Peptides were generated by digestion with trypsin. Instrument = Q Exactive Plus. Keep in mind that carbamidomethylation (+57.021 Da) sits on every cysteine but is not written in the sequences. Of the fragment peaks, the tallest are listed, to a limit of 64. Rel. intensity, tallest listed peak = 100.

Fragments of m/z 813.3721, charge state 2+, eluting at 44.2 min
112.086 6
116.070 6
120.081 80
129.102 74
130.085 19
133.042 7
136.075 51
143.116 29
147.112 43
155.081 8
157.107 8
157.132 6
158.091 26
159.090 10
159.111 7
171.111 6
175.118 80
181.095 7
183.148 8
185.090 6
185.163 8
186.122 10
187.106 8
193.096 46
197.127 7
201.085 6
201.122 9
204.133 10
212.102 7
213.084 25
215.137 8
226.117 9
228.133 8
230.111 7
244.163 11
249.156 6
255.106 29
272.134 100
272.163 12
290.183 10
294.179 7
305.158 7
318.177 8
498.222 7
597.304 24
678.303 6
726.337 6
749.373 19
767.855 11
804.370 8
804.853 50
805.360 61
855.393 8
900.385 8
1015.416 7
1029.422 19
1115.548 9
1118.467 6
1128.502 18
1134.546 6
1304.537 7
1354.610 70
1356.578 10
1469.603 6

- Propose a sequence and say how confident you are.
  RDPELCEEFQFR, probability 99%

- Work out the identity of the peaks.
  112.086: immonium R-NH3, 120.081: immonium F, 133.042: immonium C(cam), 157.107: y1-H2O, 158.091: y1-NH3, 175.118: y1, 185.090: internal DP-CO, 213.084: internal DP, 255.106: b2-NH3, 272.134: b2, 305.158: y2-NH3, 498.222: b4, 597.304: y4, 726.337: y5, 804.370: precursor-H2O²⁺, 804.853: precursor-NH3²⁺, 805.360: precursor-NH3²⁺ 13C, 855.393: y6, 900.385: b7, 1015.416: y7, 1029.422: b8, 1128.502: y8, 1304.537: b10, 1354.610: y10, 1469.603: y11

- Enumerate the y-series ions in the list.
  y1, y4, y5, y6, y7, y8, y10 and y11.

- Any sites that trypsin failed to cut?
  1 missed: after R1.

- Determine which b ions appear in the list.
  b2, b4, b7, b8 and b10.